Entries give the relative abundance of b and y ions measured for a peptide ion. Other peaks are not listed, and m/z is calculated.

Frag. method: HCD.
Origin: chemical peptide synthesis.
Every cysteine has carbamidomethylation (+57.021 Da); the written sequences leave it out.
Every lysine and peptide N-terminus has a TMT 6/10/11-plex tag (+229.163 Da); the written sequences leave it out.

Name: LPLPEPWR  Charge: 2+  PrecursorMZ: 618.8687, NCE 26
mz: 175.119 I: 13 id: y1
mz: 343.254 I: 100 id: b1
mz: 447.745 I: 1 id: y7(2+)
mz: 458.251 I: 51 id: y3
mz: 553.391 I: 12 id: b3
mz: 684.346 I: 8 id: y5
mz: 779.486 I: 48 id: b5
mz: 797.430 I: 1 id: y6
mz: 894.483 I: 95 id: y7
mz: 1062.619 I: 6 id: b7

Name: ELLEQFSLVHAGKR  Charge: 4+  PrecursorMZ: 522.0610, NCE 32
mz: 175.119 I: 4 id: y1
mz: 266.503 I: 1 id: y5(3+)
mz: 330.721 I: 3 id: y4(2+)
mz: 337.220 I: 2 id: y7(3+)
mz: 359.213 I: 6 id: b1
mz: 366.231 I: 7 id: y8(3+)
mz: 399.251 I: 12 id: y5(2+)
mz: 415.254 I: 7 id: y9(3+)
mz: 448.785 I: 23 id: y6(2+)
mz: 472.297 I: 42 id: b2
mz: 505.327 I: 31 id: y7(2+)
mz: 548.843 I: 100 id: y8(2+)
mz: 585.381 I: 47 id: b3
mz: 622.377 I: 65 id: y9(2+)
mz: 686.407 I: 18 id: y10(2+)
mz: 714.424 I: 24 id: b4
mz: 750.928 I: 4 id: y11(2+)
mz: 842.482 I: 15 id: b5

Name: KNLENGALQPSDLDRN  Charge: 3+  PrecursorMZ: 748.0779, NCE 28
mz: 472.302 I: 17 id: b4(2+)
mz: 517.273 I: 17 id: y4
mz: 593.353 I: 33 id: b7(2+)
mz: 649.895 I: 50 id: b8(2+)
mz: 713.925 I: 100 id: b9(2+)
mz: 816.385 I: 50 id: y7
mz: 863.480 I: 17 id: b12(2+)